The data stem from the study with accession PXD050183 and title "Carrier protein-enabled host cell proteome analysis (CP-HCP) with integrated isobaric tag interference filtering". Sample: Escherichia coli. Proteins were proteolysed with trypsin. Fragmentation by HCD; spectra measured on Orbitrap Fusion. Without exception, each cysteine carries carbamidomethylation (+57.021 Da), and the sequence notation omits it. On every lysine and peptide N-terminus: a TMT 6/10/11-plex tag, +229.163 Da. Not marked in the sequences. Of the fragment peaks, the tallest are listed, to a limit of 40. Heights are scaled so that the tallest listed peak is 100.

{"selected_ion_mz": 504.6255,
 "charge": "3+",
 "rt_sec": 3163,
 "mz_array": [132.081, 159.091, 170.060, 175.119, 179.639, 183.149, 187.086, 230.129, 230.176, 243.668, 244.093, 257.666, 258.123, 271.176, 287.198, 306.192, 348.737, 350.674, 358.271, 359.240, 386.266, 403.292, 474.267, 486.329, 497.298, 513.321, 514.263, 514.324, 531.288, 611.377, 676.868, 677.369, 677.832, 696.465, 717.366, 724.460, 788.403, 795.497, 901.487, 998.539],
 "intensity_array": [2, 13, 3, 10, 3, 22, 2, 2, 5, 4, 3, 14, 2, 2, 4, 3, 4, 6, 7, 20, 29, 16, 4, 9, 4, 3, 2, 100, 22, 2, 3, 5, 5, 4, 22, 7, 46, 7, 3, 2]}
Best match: GVQPIAWGDALR - 99%
Mods: only the fixed ones | Formula: C66[13C]4H111N18[15N]O18 | Share of listed intensity explained: 41% | Bonds covered: 8 of 11 | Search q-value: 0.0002 | Protein match: Anaerobic glycerol-3-phosphate dehydrogenase subunit A (glpA, P0A9C1) | Protein positions: 508-519 | Species: Escherichia coli | Precursor neutral mass: 1510.855 Da
Fragment annotation: 175.119: y1 +R, 359.240: y3 +AL, 474.267: y4 +D, 531.288: y5 +G, 717.366: y6 +W, 788.403: y7 +A, 901.487: y8 +I, 998.539: y9 +P, 611.377: b4, 724.460: b5 +I, 795.497: b6 +A, 271.176: y2-NH3, 514.263: y5-NH3, 350.674: y6-NH3++, 230.129: int(AW-CO), 244.093: int(GDA), 258.123: int(AW), 159.091: immonium W